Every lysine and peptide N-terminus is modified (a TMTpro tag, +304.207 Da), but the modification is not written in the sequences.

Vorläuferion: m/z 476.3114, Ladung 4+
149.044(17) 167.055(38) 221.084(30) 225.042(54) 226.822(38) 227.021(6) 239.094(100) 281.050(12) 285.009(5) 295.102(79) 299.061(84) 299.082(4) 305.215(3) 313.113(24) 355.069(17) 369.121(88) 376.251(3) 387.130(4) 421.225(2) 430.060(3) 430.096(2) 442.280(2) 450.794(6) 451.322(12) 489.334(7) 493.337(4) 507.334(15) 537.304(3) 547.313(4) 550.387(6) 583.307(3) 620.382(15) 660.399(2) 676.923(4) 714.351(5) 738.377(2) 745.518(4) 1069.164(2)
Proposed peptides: {"YKLPEIVK": "90%"}
Molecular formula: C72[13C]21H155N13[15N]6O21
Calculated monoisotopic mass: 1901.2172 Da
Precursor mass error: -0.3 ppm
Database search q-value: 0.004
Species: Bdellovibrio bacteriovorus
Precursor neutral mass: 1901.216 Da
Order not fixed by the main ion series: Y1-K2, P4-E5
Fragment annotation:
y(1)+ 451.322
y(2)+ 550.387
b(2)++ 450.794
b(3)++ 507.334
b(5)++ 620.382
b(6)++ 676.923
b(2)-NH3++ 442.280
intact tag 305.215

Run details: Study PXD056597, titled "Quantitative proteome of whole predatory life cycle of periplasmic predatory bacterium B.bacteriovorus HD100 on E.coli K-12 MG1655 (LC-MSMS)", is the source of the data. organism=Bdellovibrio bacteriovorus HD100. Enzyme used for proteolysis: trypsin. Which instrument? Orbitrap Fusion Lumos.